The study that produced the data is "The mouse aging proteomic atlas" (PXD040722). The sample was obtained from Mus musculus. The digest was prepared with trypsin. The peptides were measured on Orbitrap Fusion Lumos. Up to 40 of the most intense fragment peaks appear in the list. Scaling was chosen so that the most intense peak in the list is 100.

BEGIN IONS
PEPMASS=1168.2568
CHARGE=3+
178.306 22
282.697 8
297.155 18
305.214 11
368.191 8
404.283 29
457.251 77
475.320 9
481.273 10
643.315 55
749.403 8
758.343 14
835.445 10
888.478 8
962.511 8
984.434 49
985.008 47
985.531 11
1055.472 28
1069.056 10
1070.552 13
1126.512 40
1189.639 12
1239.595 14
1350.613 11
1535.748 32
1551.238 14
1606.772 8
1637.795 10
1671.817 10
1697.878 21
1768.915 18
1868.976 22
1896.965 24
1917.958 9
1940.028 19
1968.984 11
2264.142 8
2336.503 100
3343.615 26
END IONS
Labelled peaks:
y5: 457.251
y7: 643.315
y8: 758.343
y10: 984.434
y11: 1055.472
y12: 1126.512
y13: 1239.595
y16: 1535.748
y17: 1606.772
b1: 404.283
b2: 475.320
b12++: 749.403
b14: 1697.878
b15: 1768.915
b16: 1896.965
b20: 2264.142
a16: 1868.976
int(QAP): 297.155
int(AQAP): 368.191
int(PAQLA): 481.273
whole tag: 305.214
Sequences that fit:
- [TMTpro]-VAASPRPGAEEQAEAQAPAQLAAPEDADAGGPR [90%]
Modifications: a TMTpro tag on the N-terminus | Theoretical neutral mass: 3501.7409 Da | Explained intensity: 59% | Bonds covered: 14 of 32 | Species: Mus musculus | Observed mass: 3501.749 Da